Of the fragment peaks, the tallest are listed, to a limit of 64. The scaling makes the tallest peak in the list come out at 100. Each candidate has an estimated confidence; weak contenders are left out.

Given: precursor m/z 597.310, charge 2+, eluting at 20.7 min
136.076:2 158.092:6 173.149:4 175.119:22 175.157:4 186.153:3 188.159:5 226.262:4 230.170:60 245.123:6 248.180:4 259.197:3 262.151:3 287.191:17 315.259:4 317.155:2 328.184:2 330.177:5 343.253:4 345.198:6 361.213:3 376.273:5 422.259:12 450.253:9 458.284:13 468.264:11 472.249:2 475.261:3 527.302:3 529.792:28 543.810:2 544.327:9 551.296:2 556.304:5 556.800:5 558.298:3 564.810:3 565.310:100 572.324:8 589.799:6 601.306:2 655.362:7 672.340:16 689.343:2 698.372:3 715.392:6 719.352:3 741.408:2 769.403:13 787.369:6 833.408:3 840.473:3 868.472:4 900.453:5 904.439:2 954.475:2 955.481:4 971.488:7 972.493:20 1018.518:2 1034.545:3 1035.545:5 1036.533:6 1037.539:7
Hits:
1) [TMT6plex]-LDNM[Oxidation]NVSR (secure, 99%)
Elemental formula: C45[13C]4H85N14[15N]O17S; Theoretical neutral mass: 1192.6073 Da; Explained intensity: 56%; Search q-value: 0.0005; Protein match: E3 ubiquitin-protein ligase HUWE1 (HUWE1, Q7Z6Z7); Organism: Homo sapiens
Fragment matches: 175.119 (y1+), 262.151 (y2+), 361.213 (y3+), 475.261 (y4+), 343.253 (b1+), 458.284 (b2+), 572.324 (b3+), 719.352 (b4+), 833.408 (b5+), 158.092 (y1-NH3+), 245.123 (y2-NH3+), 558.298 (y5-CH4SO+), 672.340 (y6-CH4SO+), 787.369 (y7-CH4SO+), 655.362 (b4-CH4SO+), 769.403 (b5-CH4SO+), 868.472 (b6-CH4SO+), 315.259 (a1+), 544.327 (a3+), 565.310 (parent-CH4SO++), 230.170 (whole tag)

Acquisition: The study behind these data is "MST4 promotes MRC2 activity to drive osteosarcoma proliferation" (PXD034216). Organism of origin: Homo sapiens. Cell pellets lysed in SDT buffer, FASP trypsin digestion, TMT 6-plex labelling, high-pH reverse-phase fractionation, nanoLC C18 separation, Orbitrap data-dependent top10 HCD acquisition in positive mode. Enzymatic digestion was performed using trypsin. Note that the data were acquired on Orbitrap Fusion with HCD fragmentation.